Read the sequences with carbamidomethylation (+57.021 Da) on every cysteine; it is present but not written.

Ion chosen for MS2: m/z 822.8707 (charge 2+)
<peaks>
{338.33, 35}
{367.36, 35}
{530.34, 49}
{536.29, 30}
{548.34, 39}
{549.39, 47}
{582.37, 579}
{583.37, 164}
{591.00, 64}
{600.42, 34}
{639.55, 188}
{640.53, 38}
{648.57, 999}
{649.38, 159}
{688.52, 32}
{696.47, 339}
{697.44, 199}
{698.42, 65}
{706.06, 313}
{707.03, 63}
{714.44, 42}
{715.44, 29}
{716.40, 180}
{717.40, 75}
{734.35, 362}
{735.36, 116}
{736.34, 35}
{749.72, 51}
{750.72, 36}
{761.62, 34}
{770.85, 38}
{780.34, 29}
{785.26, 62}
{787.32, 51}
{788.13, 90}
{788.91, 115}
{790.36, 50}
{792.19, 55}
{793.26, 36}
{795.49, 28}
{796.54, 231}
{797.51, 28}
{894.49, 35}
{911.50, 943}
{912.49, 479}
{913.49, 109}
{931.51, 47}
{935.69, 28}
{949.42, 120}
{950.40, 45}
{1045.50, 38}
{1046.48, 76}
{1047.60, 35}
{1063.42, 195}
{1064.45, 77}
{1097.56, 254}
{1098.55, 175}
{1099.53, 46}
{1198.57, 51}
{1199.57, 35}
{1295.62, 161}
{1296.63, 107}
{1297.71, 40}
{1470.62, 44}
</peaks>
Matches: {"FSDPTWSQNPFYR": "99%"}
Monoisotopic mass: 1643.7369 Da; Error: -6.1 ppm; Backbone bonds with an ion: 9 of 12; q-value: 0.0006; Protein's organism: Pseudomonas putida; Neutral mass: 1643.727 Da; Residues whose order the peaks leave open: F1-S2, S7-Q8, P10-F11
Peak assignments:
338.33: y(2)
530.34: b(5)-H2O
548.34: b(5)
549.39: y(8) 2+
582.37: y(4)
583.37: y(4) isotope
639.55: y(10)-H2O 2+
648.57: y(10) 2+
696.47: y(5)
697.44: y(5) isotope
706.06: y(11) 2+
716.40: b(6)-H2O
717.40: b(6)-H2O isotope
734.35: b(6)
735.36: b(6) isotope
894.49: y(7)-NH3
911.50: y(7)
912.49: y(7) isotope
931.51: b(8)-H2O
949.42: b(8)
950.40: b(8) isotope
1045.50: b(9)-H2O
1046.48: b(9)-NH3
1047.60: b(9)-NH3 isotope
1063.42: b(9)
1064.45: b(9) isotope
1097.56: y(8)
1098.55: y(8) isotope
1198.57: y(9)
1199.57: y(9) isotope
1295.62: y(10)
1296.63: y(10) isotope
1470.62: b(12)

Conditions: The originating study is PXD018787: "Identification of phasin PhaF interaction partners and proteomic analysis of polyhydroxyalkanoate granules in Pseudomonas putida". Material from Pseudomonas putida KT2440 was analysed. The protein sample was treated with trypsin for digestion. Fragmentation: CID; instrument: LTQ Orbitrap Velos. The fragment scans are low resolution (about ±0.5 m/z).